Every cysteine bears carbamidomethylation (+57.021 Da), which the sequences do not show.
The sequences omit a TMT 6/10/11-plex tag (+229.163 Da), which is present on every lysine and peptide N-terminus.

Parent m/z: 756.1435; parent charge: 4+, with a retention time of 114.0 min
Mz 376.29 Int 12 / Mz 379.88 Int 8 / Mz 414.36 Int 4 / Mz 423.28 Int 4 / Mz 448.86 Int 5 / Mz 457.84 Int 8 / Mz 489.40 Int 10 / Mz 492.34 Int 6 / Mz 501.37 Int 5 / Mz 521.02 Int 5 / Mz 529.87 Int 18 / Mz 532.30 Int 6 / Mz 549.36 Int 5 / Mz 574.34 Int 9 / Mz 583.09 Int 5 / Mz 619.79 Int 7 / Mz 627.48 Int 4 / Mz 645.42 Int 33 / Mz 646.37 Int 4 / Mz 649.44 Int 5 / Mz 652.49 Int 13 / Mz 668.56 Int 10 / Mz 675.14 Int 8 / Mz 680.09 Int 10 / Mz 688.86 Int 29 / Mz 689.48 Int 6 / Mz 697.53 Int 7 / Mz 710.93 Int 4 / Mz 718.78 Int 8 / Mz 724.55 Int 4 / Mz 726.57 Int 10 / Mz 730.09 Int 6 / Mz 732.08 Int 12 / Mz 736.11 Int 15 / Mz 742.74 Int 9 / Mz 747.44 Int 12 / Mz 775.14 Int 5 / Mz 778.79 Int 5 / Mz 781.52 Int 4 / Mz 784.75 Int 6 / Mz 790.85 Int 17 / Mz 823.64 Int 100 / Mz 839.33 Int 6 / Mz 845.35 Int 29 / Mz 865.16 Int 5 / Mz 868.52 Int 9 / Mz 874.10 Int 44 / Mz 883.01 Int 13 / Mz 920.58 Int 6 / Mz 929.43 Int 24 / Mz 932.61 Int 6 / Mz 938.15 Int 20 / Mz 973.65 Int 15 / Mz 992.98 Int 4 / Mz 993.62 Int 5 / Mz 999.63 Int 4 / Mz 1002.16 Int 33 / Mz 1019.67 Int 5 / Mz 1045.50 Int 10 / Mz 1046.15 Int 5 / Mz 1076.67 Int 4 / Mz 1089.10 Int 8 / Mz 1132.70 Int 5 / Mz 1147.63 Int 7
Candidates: {"QSSLLSSSGAQTPGAHHFMSEYLK": 0.99}
Molecular formula: C127[13C]8H211N33[15N]2O41S | Calculated mass: 3020.5432 Da | Precursor mass error: +0.6 ppm | From protein: Mediator of RNA polymerase II transcription subunit 26 (MED26, O95402) | Protein positions: 493-516 | Protein's organism: Homo sapiens | Measured neutral mass: 3020.545 Da
Peak labels:
Mz 376.29 Int 12 <y1> / Mz 379.88 Int 8 <none> / Mz 414.36 Int 4 <none> / Mz 423.28 Int 4 <none> / Mz 448.86 Int 5 <none> / Mz 457.84 Int 8 <none> / Mz 489.40 Int 10 <y2> / Mz 492.34 Int 6 <none> / Mz 501.37 Int 5 <none> / Mz 521.02 Int 5 <none> / Mz 529.87 Int 18 <none> / Mz 532.30 Int 6 <b3> / Mz 549.36 Int 5 <none> / Mz 574.34 Int 9 <none> / Mz 583.09 Int 5 <none> / Mz 619.79 Int 7 <none> / Mz 627.48 Int 4 <b4-H2O> / Mz 645.42 Int 33 <b4> / Mz 646.37 Int 4 <b4+i> / Mz 649.44 Int 5 <none> / Mz 652.49 Int 13 <y3> / Mz 668.56 Int 10 <y16³⁺> / Mz 675.14 Int 8 <none> / Mz 680.09 Int 10 <b12-H2O²⁺> / Mz 688.86 Int 29 <b12²⁺> / Mz 689.48 Int 6 <none> / Mz 697.53 Int 7 <none> / Mz 710.93 Int 4 <y9²⁺> / Mz 718.78 Int 8 <none> / Mz 724.55 Int 4 <none> / Mz 726.57 Int 10 <y18³⁺> / Mz 730.09 Int 6 <none> / Mz 732.08 Int 12 <none> / Mz 736.11 Int 15 <none> / Mz 742.74 Int 9 <none> / Mz 747.44 Int 12 <none> / Mz 775.14 Int 5 <none> / Mz 778.79 Int 5 <none> / Mz 781.52 Int 4 <y4> / Mz 784.75 Int 6 <none> / Mz 790.85 Int 17 <b21³⁺> / Mz 823.64 Int 100 <y12²⁺> / Mz 839.33 Int 6 <none> / Mz 845.35 Int 29 <b22³⁺ or b6> / Mz 865.16 Int 5 <none> / Mz 868.52 Int 9 <y5> / Mz 874.10 Int 44 <y13²⁺> / Mz 883.01 Int 13 <b23³⁺ or y23-H2O³⁺> / Mz 920.58 Int 6 <none> / Mz 929.43 Int 24 <none> / Mz 932.61 Int 6 <b7> / Mz 938.15 Int 20 <y14²⁺> / Mz 973.65 Int 15 <y15²⁺> / Mz 992.98 Int 4 <none> / Mz 993.62 Int 5 <none> / Mz 999.63 Int 4 <y6> / Mz 1002.16 Int 33 <y16²⁺> / Mz 1019.67 Int 5 <b8> / Mz 1045.50 Int 10 <y17²⁺> / Mz 1046.15 Int 5 <none> / Mz 1076.67 Int 4 <b9> / Mz 1089.10 Int 8 <y18²⁺> / Mz 1132.70 Int 5 <y19²⁺> / Mz 1147.63 Int 7 <b10>

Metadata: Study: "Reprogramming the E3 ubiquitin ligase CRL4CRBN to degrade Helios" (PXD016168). Origin (species): Homo sapiens. Recorded for this sample: run type: fraction series; strain: Jurkat; material: cells; health: T-cell acute lymphoblastic leukemia cell line; time: 4 hours; tmt channels: vehicle (DMSO) x3, ALV1 1 µM, ALV2 1 µM; fraction: 14. Digestion: trypsin. Instrument: Orbitrap Fusion Lumos; fragmentation: CID. The fragment scans are low resolution (about ±0.5 m/z).